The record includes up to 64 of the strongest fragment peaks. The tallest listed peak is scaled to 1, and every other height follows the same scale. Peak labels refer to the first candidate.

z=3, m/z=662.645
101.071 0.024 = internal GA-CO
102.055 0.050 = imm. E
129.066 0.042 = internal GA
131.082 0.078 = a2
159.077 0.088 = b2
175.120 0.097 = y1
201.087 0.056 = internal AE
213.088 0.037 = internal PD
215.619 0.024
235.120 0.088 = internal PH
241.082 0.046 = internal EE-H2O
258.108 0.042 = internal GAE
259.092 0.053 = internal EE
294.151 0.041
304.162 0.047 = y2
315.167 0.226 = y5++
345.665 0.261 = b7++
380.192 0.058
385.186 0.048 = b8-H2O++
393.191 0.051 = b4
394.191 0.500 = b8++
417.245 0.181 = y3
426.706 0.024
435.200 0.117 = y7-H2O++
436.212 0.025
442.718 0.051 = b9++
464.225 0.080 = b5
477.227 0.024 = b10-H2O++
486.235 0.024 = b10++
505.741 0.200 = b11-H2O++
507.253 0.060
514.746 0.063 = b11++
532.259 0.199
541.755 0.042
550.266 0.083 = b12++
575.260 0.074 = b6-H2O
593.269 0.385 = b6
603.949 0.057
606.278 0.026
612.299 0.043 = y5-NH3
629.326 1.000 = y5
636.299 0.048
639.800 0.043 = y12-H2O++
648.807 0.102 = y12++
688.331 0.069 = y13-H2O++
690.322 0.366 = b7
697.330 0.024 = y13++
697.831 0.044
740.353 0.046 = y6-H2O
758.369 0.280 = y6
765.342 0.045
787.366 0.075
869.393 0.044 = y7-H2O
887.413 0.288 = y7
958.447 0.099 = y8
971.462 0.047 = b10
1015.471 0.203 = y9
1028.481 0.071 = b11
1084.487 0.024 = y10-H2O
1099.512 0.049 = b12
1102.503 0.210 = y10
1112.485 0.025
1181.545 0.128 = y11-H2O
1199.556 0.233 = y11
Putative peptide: SAPHAEPPPSGAEEPDLER
Confidence: 99%
Also possible: none
Mods: none | Chemical formula: C84H128N24O32 | Backbone bonds with an ion: 15 of 18 | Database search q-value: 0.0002 | Protein: Vasodilator stimulated phosphoprotein (VASP, A0A8V0Y1D6) | Location: 256-274 | Organism: Gallus gallus | Precursor neutral mass: 1984.913 Da | Order not shown by the fragments: S1-A2, P3-H4, P15-D16

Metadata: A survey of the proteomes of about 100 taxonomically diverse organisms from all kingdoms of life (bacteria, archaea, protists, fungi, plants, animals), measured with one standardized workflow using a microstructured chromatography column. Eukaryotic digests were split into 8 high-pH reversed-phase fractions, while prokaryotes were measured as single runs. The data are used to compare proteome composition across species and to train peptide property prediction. Digest: trypsin. Acquisition: HCD on Q Exactive.